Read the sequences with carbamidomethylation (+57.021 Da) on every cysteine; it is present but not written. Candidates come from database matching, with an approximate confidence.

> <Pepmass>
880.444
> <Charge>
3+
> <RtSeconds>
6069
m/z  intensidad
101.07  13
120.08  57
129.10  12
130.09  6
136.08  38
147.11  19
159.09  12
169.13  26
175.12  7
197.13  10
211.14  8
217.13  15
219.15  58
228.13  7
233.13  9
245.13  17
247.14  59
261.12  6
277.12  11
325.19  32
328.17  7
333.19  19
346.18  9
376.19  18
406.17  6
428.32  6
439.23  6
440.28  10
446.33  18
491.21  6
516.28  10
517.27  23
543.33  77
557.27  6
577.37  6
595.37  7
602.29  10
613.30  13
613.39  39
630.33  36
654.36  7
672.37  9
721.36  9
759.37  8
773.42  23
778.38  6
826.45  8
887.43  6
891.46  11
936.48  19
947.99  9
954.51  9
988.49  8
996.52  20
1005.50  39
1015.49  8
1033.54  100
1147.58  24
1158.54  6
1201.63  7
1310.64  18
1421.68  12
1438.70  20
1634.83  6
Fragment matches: 1033.54 is y8, 543.33 is y4, 247.14 is b2, 219.15 is a2, 120.08 is imm(F), 1005.50 is b9, 136.08 is imm(Y), 630.33 is internal PFTGLN, 325.19 is internal LNP, 169.13 is internal PV-CO, 1147.58 is y9, 517.27 is y8++, 773.42 is y6, 1438.70 is y11, 936.48 is y7, 333.19 is y2, 147.11 is y1, 1310.64 is y10, 376.19 is b3, 245.13 is internal PF, 217.13 is internal PF-CO, 101.07 is imm(Q), 159.09 is imm(W), 129.10 is y1-H2O, 1421.68 is y11-NH3, 891.46 is b8, 277.12 is internal FE, 197.13 is internal PV, 516.28 is internal PFTGL, 233.13 is internal PY-CO, 346.18 is internal PFT, 672.37 is y5, 721.36 is b6, 988.49 is b9-NH3, 211.14 is internal PL, 228.13 is internal LN, 328.17 is internal PFT-H2O, 1201.63 is b11, 654.36 is y5-H2O, 491.21 is internal PYTE, 778.38 is b7, 406.17 is internal QYN, 130.09 is y1-NH3, 1634.83 is y13, 439.23 is internal NPVQ, 261.12 is internal PY
Sequence: VFEPFTGLNPVQYNPYTEPLWK 99%
Calculated mass: 2638.3108 Da; Explained intensity: 83%; Backbone bonds with an ion: 16 of 21; From protein: Cytoplasmic dynein 2 heavy chain 1 (DYNC2H1, Q8NCM8); Location: 361-382; Species: Homo sapiens; Measured neutral mass: 2638.310 Da; Order not fixed by the main ion series: V1-F2, P4-T6, P10-V11, P19-L20

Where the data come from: Origin (species): Homo sapiens. Digestion enzyme: trypsin. Fragmentation type: HCD.